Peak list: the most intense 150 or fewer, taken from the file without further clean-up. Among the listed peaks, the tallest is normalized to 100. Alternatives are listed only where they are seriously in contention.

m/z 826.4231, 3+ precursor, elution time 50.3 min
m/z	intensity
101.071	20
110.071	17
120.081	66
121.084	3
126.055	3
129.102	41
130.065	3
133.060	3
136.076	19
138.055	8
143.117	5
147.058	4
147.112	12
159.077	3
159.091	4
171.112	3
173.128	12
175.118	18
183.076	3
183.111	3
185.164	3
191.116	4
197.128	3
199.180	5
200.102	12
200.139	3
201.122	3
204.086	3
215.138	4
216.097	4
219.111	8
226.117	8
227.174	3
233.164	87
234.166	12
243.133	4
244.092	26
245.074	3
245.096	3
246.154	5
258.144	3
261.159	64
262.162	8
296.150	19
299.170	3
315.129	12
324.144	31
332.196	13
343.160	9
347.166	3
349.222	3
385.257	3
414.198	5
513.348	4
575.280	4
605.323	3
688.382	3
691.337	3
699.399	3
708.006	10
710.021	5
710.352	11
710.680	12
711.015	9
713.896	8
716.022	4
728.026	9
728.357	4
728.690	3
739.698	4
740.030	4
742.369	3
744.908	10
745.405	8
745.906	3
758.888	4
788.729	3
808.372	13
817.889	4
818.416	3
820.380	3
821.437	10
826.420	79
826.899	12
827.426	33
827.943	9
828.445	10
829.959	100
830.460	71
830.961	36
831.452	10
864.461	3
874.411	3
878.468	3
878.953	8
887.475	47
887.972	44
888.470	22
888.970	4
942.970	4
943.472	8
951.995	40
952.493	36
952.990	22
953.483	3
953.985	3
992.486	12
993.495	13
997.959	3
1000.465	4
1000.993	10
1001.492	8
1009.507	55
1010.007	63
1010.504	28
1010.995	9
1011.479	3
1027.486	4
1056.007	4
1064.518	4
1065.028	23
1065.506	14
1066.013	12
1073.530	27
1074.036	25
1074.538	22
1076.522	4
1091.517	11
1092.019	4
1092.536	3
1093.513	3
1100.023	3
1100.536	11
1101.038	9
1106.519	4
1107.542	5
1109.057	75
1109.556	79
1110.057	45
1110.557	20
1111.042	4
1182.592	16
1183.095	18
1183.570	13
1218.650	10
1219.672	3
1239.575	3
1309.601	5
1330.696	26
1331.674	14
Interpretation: IFAQDEN(+0.98)GINRPVC(+57.02)SYVKPLR - 0.99
Modifications: deamidation on N7 and carbamidomethylation on C14; Molecular formula: C109H173N31O33S; Theoretical neutral mass: 2476.2533 Da; Mass error: -2.3 ppm; Intensity explained: 70%; Bond coverage: 12 of 20; From protein: Centrosomal protein of 76 kDa (CEP76, Q8TAP6); Residues: 308-328; Taxon: Homo sapiens; Order not shown by the fragments: G8-I9, N10-C14, S15-V17, P19-L20
Peaks accounted for: 101.07 immonium Q | 120.08 immonium F | 121.08 immonium F iso1 | 136.08 immonium Y | 143.12 int. GI-CO | 171.11 int. GI | 175.12 y_1 | 191.12 int. FA-CO | 197.13 int. PV | 200.10 int. AQ | 216.10 int. QD-CO | 219.11 int. FA | 233.16 a_2 | 234.17 a_2 iso1 | 244.09 int. QD | 245.07 int. DE | 245.10 int. QD iso1 | 261.16 b_2 | 262.16 b_2 iso1 | 315.13 int. AQD | 332.20 b_3 | 385.26 y_3 | 513.35 y_4 | 575.28 b_5 | 716.02 y_18^3 | 744.91 y_12^2 | 745.41 y_12^2 iso1 | 745.91 y_12^2 iso2 | 788.73 y_20^3 | 808.37 b_14^2 | 826.42 precursor^3 | 829.96 y_14^2 | 830.46 y_14^2 iso1 | 830.96 y_14^2 iso2 | 878.47 y_15-H2O^2 | 878.95 y_15-NH3^2 | 887.48 y_15^2 | 887.97 y_15^2 iso1 | 888.47 y_15^2 iso2 | 888.97 y_15^2 iso3 | 943.47 y_16-NH3^2 | 952.00 y_16^2 | 952.49 y_16^2 iso1 | 952.99 y_16^2 iso2 | 1000.99 y_17-NH3^2 | 1001.49 y_17-NH3^2 iso1 | 1009.51 y_17^2 | 1010.01 y_17^2 iso1 | 1010.50 y_17^2 iso2 | 1065.03 y_18-NH3^2 | 1073.53 y_18^2 | 1074.04 y_18^2 iso1 | 1074.54 y_18^2 iso2 | 1100.54 y_19-NH3^2 | 1101.04 y_19-NH3^2 iso1 | 1109.06 y_19^2 | 1109.56 y_19^2 iso1 | 1110.06 y_19^2 iso2 | 1110.56 y_19^2 iso3 | 1182.59 y_20^2 | 1183.10 y_20^2 iso1

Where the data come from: Species sampled: Homo sapiens. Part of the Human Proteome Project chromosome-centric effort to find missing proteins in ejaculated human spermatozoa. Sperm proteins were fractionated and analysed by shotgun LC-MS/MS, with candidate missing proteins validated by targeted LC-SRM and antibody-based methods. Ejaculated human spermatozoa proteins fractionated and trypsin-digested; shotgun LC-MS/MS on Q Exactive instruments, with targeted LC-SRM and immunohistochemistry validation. Sample conditions: material: ejaculated spermatozoa. Protease for the digest: trypsin. The fragments were produced by HCD.